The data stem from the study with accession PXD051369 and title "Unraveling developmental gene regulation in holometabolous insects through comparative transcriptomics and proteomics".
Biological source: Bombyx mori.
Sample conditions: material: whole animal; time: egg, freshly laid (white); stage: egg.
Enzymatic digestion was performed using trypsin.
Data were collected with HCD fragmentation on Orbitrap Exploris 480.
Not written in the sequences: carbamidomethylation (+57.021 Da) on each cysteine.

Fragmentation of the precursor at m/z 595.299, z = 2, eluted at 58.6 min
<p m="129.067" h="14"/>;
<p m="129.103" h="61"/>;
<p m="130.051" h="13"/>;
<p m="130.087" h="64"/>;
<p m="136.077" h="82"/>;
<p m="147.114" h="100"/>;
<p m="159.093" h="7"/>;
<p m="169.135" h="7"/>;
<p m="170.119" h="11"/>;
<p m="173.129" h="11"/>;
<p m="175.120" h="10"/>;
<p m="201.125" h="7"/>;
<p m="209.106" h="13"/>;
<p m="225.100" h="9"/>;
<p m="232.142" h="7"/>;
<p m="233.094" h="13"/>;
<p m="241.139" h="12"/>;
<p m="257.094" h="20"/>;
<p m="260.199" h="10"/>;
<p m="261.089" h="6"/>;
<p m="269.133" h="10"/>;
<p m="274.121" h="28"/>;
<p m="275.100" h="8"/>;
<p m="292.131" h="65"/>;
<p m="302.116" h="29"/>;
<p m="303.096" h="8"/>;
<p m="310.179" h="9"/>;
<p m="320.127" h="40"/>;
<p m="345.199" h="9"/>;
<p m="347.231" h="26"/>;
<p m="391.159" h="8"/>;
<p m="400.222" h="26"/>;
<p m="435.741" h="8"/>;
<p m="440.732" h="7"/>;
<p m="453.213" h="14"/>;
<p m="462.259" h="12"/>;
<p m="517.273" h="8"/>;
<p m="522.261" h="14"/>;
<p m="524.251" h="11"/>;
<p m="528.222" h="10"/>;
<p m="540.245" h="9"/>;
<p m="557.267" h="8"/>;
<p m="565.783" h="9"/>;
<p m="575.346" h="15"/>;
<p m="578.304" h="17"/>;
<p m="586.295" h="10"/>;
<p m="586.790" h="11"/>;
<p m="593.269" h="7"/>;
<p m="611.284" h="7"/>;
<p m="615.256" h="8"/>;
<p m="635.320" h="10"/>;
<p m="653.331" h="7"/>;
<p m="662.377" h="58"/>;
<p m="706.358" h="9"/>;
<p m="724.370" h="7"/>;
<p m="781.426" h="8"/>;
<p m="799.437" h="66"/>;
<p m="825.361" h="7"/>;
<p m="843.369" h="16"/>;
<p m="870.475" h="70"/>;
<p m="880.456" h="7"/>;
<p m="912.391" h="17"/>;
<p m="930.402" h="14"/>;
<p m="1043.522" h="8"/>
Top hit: [+42.0106]-NYAHSLDSIK
Confidence in the match: 85%
Molecular formula: C52H80N14O18
Monoisotopic mass: 1188.5775 Da
Matched intensity: 74%
Bond coverage: 9 of 9
Measured neutral mass: 1188.583 Da
Stretches of unproven order: none
Fragment ions: {"a1": 129.067, "y1-18": 129.103, "y1-17": 130.087, "Y immonium": 136.077, "y1": 147.114, "int. SL-28": 173.129, "int. SL": 201.125, "int. AH": 209.106, "int. HS": 225.100, "y2": 260.199, "a2": 292.131, "b2-18": 302.116, "b2-17": 303.096, "b2": 320.127, "y3": 347.231, "y7(2+)": 400.222, "y8(2+)": 435.741, "int. HSLD": 453.213, "y4": 462.259, "y9(2+)": 517.273, "b4": 528.222, "y5": 575.346, "precursor-18(2+)": 586.295, "precursor-17(2+)": 586.790, "b5": 615.256, "y6": 662.377, "y7-18": 781.426, "y7": 799.437, "b7-18": 825.361, "b7": 843.369, "y8": 870.475, "b8-18": 912.391, "b8": 930.402}